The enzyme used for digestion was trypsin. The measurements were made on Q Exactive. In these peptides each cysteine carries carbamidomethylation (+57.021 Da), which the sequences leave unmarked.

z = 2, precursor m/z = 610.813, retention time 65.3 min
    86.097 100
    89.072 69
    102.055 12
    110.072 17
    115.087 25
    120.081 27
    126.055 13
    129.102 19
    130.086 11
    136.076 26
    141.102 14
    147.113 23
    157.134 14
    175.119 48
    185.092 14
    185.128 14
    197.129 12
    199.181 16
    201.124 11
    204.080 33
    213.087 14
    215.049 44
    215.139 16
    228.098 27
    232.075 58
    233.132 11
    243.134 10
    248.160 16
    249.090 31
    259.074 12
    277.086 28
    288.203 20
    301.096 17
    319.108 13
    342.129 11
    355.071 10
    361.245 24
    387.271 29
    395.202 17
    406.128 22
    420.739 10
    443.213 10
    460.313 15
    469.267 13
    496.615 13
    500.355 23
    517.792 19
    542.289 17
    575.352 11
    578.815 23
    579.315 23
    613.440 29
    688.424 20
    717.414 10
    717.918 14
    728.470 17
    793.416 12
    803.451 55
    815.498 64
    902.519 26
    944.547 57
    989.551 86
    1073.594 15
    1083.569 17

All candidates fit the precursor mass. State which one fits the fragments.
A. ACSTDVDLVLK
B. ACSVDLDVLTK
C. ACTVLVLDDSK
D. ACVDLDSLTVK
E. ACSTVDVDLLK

B fits best. Count the b and y ions that match: 5 for A, 10 for B, 3 for C, 4 for D and 5 for E.

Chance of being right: 99%
Peaks accounted for: imm. L/I (86.097), y9 (989.551), b2 (232.075), y7 (803.451), a2 (204.080), y8 (902.519), y3 (361.245), y1 (147.113), y6 (688.424), y1-H2O (129.102), b3-H2O (301.096), y2 (248.160), y4 (460.313), b3 (319.108), y1-NH3 (130.086), internal VDLD (443.213)